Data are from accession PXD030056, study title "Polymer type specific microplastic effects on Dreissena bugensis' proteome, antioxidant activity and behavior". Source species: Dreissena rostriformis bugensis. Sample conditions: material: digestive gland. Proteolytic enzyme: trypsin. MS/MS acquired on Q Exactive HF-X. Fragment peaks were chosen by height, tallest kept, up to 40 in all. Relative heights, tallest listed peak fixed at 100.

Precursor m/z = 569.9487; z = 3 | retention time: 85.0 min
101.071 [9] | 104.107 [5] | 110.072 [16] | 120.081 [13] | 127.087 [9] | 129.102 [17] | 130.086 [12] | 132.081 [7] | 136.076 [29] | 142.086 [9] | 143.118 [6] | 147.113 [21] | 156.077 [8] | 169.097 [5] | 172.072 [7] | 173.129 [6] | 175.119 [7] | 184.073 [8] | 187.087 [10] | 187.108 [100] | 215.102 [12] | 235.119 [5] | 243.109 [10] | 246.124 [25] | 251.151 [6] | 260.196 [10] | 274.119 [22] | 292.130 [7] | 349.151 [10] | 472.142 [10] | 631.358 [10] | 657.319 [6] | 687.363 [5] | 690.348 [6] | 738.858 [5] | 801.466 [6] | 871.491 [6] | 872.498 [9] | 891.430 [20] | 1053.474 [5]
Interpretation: DVNGANEHALYTYLK, probability 0.90
Chemical formula: C76H114N20O25 | Order not fixed by the main ion series: D1-V2, G4-H8, A9-Y13
Ion assignments:
101.071 [9] unassigned | 104.107 [5] unassigned | 110.072 [16] Imm-H | 120.081 [13] unassigned | 127.087 [9] unassigned | 129.102 [17] y1-H2O | 130.086 [12] y1-NH3 | 132.081 [7] unassigned | 136.076 [29] Imm-Y | 142.086 [9] unassigned | 143.118 [6] unassigned | 147.113 [21] y1 | 156.077 [8] unassigned | 169.097 [5] unassigned | 172.072 [7] int(NG) | 173.129 [6] unassigned | 175.119 [7] unassigned | 184.073 [8] unassigned | 187.087 [10] unassigned | 187.108 [100] a2 | 215.102 [12] b2 | 235.119 [5] unassigned | 243.109 [10] int(NGA) | 246.124 [25] unassigned | 251.151 [6] unassigned | 260.196 [10] y2 | 274.119 [22] unassigned | 292.130 [7] unassigned | 349.151 [10] unassigned | 472.142 [10] unassigned | 631.358 [10] unassigned | 657.319 [6] unassigned | 687.363 [5] unassigned | 690.348 [6] y12²⁺ | 738.858 [5] y13-NH3²⁺ | 801.466 [6] unassigned | 871.491 [6] y7 | 872.498 [9] unassigned | 891.430 [20] unassigned | 1053.474 [5] unassigned